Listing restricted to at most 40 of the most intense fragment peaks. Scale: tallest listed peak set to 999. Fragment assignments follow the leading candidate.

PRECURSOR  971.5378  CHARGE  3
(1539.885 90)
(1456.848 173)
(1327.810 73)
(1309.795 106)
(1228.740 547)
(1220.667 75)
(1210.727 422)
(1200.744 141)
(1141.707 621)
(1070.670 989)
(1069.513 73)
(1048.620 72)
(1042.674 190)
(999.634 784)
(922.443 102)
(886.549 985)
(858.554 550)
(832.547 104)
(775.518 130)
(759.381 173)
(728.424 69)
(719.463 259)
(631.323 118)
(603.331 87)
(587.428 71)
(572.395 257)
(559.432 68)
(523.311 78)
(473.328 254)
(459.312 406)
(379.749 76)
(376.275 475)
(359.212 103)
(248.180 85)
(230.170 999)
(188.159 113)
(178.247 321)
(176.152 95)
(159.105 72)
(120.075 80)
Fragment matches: intact tag (230.17), b6 (1070.67), b4 (886.55), b5 (999.63), b7 (1141.71), a4 (858.55), b8 (1228.74), y1 (376.28), b8-18 (1210.73), y2-64 (459.31), y4-64 (719.46), y3-64 (572.40), a6 (1042.67), b10 (1456.85), a8 (1200.74), b9-18 (1309.80), y5-64 (832.55), b11-18 (1539.89), y2 (523.31), b3^2 (379.75), y9-64 (1220.67), b9 (1327.81), y7-64 (1048.62), b1 (587.43), a1 (559.43)
Candidate: [TMT6plex]-K[TMT6plex]NGQLAASVETAGDSELFLM[Oxidation]K[TMT6plex]
Certainty: near certain, 99%
Alternatives: nothing close
Monoisotopic mass: 2911.5933 Da; Mass error: -0.6 ppm; Taxon: Homo sapiens

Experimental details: Species sampled: Homo sapiens. The sample: material: secretome (cell culture supernatant). Proteins were digested with trypsin. Run on Q Exactive.